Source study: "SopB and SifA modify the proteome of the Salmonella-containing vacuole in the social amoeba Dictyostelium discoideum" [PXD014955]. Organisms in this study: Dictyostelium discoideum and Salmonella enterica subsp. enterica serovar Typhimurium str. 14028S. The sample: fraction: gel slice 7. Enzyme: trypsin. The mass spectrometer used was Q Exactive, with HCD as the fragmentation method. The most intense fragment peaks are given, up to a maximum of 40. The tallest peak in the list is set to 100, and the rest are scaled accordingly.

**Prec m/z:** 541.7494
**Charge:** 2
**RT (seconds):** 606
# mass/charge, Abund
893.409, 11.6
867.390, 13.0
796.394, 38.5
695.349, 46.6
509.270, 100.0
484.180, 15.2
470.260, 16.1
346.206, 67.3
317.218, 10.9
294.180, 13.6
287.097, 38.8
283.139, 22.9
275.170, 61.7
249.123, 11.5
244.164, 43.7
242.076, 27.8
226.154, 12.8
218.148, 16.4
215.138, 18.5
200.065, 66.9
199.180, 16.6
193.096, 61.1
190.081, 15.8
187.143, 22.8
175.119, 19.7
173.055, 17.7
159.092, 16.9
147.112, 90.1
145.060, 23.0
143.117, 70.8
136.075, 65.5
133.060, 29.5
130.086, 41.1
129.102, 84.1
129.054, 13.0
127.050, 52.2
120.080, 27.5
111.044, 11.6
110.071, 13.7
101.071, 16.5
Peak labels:
147.112 → y1 +K
218.148 → y2 +A
275.170 → y3 +G
346.206 → y4 +A
509.270 → y5 +Y
695.349 → y6 +W
796.394 → y7 +T
173.055 → b1 +(cam)-D
287.097 → b2 +N
129.102 → y1-H2O
130.086 → y1-NH3
893.409 → y8-NH3
145.060 → a1
136.075 → immonium Y
159.092 → immonium W
Peptide: (cam)-DNTWYAGAK
Certainty: 70%
Runners-up: D(cam)NTWYAGAK (confidence 20%)
The fragments leave the site open.
Observed mass: 1081.484 Da